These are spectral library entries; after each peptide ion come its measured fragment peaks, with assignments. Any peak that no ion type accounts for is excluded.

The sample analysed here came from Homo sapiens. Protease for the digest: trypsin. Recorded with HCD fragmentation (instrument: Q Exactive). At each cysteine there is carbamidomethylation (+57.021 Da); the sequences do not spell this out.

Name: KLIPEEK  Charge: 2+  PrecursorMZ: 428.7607
129.102:72 y1-H2O
130.086:11 y1-NH3
147.113:15 y1
225.159:15 b2-NH3
258.145:23 y2-H2O
276.155:28 y2
337.259:9 b3-H2O
355.270:11 b3
356.145:20 internal PEE
420.246:9 parent-NH3 2+
502.249:100 y4
615.333:34 y5
728.417:18 y6
How sure: high

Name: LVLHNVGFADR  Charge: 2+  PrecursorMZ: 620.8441
110.071:65 imm H
120.081:15 imm F
175.119:35 y1
185.165:38 a2
213.160:37 b2
223.155:11 internal LH-CO
251.150:26 internal LH
252.109:11 internal HN
365.193:7 internal LHN
435.307:9 a4
449.711:7 y8-NH3 2+
458.224:73 y8 2+
463.302:8 b4
514.766:29 y9 2+
564.301:7 y10 2+
565.272:39 y5
577.344:8 b5
664.340:35 y6
761.354:7 y7-NH3
778.382:100 y7
915.441:58 y8
1028.524:38 y9
How sure: high

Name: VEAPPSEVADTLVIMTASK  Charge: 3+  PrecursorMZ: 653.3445
102.055:13 imm E
129.102:14 y1-H2O
141.102:11 internal AP-CO
147.113:10 y1
169.097:9 internal AP
185.165:11 internal LV-CO
187.144:8 internal TL-CO
201.123:45 a2
213.160:10 internal LV
215.139:8 internal TL
229.118:77 b2
234.145:25 y2
282.145:9 b3-H2O
300.155:26 b3
305.181:22 y3
406.229:41 y4
411.187:23 internal PPSE
510.255:25 internal PPSEV
537.269:57 y5
581.292:21 b6
650.353:91 y6
692.323:10 b7-H2O
710.334:70 b7
749.420:100 y7
809.402:26 b8
820.930:15 y16-H2O 2+
829.935:17 y16 2+
862.505:29 y8
963.560:15 y9
1096.512:13 b11
1149.615:17 y11
How sure: high